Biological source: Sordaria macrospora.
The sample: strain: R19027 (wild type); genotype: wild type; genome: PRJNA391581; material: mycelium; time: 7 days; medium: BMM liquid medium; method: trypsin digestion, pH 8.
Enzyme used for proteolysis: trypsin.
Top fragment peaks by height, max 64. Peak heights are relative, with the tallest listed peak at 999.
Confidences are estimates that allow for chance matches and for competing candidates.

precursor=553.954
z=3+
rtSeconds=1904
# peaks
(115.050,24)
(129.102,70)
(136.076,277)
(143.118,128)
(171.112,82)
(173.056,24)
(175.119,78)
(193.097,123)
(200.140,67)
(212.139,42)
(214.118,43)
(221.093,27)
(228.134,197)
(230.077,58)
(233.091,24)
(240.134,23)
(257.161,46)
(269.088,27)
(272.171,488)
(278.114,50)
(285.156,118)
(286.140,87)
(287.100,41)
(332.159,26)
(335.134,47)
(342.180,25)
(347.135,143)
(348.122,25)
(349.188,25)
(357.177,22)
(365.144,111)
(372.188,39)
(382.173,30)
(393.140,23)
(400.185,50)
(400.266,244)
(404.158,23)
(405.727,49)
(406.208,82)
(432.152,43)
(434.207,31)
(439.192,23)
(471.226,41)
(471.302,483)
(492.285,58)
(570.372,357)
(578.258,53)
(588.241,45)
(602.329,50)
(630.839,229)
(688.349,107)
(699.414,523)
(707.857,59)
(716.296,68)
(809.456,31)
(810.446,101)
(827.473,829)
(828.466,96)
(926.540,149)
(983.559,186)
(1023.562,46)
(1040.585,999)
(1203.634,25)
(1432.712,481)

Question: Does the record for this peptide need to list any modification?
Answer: No, none.

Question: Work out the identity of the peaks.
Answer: y10 1040.585; y7 827.473; y6 699.414; y2 272.171; y4 471.302; y14 1432.712; y5 570.372; immonium Y 136.076; y3 400.266; y12²⁺ 630.839; b3 228.134; y9 983.559; y8 926.540; int. GL-CO 143.118; int. GY-CO 193.097; b4 285.156; y13²⁺ 688.349; y7-NH3 810.446; int. LGD 286.140; int. GL 171.112; y1 175.119; b9-H2O 716.296; a3 200.140; y14-H2O²⁺ 707.857; int. GDG 230.077; y9²⁺ 492.285; b5 400.185; y11²⁺ 602.329; int. GYG 278.114; y7-NH3²⁺ 405.727; int. GYGG 335.134; y10-NH3 1023.562; a4 257.161; int. GGV 214.118; a5 372.188; y7-H2O 809.456; b5-H2O 382.173; int. GY 221.093; y11 1203.634; int. GGVQ 342.180; b2 115.050; int. GD 173.056; int. GDGY 393.140; b6-H2O 439.192; int. VQE 357.177

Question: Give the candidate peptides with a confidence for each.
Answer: GGLGDGYGGVQEVAKPR
Confidence in the match: 0.99